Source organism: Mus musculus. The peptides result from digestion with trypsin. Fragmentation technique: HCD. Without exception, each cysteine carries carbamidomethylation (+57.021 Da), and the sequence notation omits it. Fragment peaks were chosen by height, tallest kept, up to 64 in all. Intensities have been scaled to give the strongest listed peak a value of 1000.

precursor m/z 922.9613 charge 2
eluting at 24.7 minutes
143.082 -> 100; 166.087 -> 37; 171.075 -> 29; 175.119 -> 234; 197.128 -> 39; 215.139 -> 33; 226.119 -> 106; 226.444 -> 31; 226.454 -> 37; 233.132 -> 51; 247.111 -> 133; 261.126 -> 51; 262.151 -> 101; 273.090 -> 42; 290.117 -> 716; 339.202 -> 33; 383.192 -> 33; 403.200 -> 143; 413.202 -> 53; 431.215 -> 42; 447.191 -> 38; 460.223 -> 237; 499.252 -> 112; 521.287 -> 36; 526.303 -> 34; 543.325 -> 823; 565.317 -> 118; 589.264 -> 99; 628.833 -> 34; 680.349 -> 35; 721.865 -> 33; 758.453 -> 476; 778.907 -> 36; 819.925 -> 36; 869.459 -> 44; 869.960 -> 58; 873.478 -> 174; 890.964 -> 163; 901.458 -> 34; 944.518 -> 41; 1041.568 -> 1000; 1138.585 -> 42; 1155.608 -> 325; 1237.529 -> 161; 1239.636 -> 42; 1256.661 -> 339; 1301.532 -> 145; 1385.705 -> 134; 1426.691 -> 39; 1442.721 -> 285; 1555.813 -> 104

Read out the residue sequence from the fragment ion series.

The neutral mass calculated from the precursor m/z 922.9613 and charge 2+ is 1843.908 Da.

The y-ion series, read from the C-terminus, with a start of 19.018 (water plus a proton):
y1 175.119: +156.101 = R
y ion 543.325: +368.206 = unidentified residues
y ion 758.453: +215.128 = possibly K + S
y ion 873.478: +115.025 = D
y ion 944.518: +71.040 = A
y ion 1041.568: +97.050 = P
y ion 1155.608: +114.040 = N
y ion 1256.661: +101.053 = T
y ion 1385.705: +129.044 = E
y ion 1442.721: +57.016 = G
y ion 1555.813: +113.092 = L/I
Intact peptide (MH+) less the final y ion: 289.10 = unidentified residues

b series, N-terminal residue first, counted from a proton (1.007):
b ion 143.082: +142.075 = a gap consistent with A + A
b ion 290.117: +147.035 = M(+15.99)
b ion 403.200: +113.083 = L/I
b ion 460.223: +57.023 = G
b ion 589.264: +129.041 = E

Reading, N- to C-terminus: [142.075 Da]M(ox)LGETNPAD[215.128 Da][368.206 Da]R (unresolved stretches are given as masses). L is written for L/I.

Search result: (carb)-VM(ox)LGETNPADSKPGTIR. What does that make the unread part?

- (carb)-V: calculated 142.074, observed 142.075
- SK: calculated 215.127, observed 215.128
- PGTI: calculated 368.206, observed 368.206
The peptide's calculated mass is 1843.910 Da.

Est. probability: 0.90
Peak labels:
m/z 143.082: b1
m/z 175.119: y1
m/z 197.128: internal TI-18
m/z 215.139: internal TI
m/z 226.119: b2-64
m/z 233.132: internal M(ox)L-28
m/z 261.126: internal M(ox)L
m/z 290.117: b2
m/z 339.202: b3-64
m/z 403.200: b3
m/z 447.191: internal M(ox)LGE
m/z 460.223: b4
m/z 499.252: internal PADSK
m/z 521.287: y10(2+)
m/z 526.303: y5-17
m/z 543.325: y5
m/z 589.264: b5
m/z 628.833: y12(2+)
m/z 721.865: y14(2+)
m/z 758.453: y7
m/z 873.478: y8
m/z 890.964: precursor-64(2+)
m/z 944.518: y9
m/z 1041.568: y10
m/z 1138.585: y11-17
m/z 1155.608: y11
m/z 1239.636: y12-17
m/z 1256.661: y12
m/z 1385.705: y13
m/z 1442.721: y14
m/z 1555.813: y15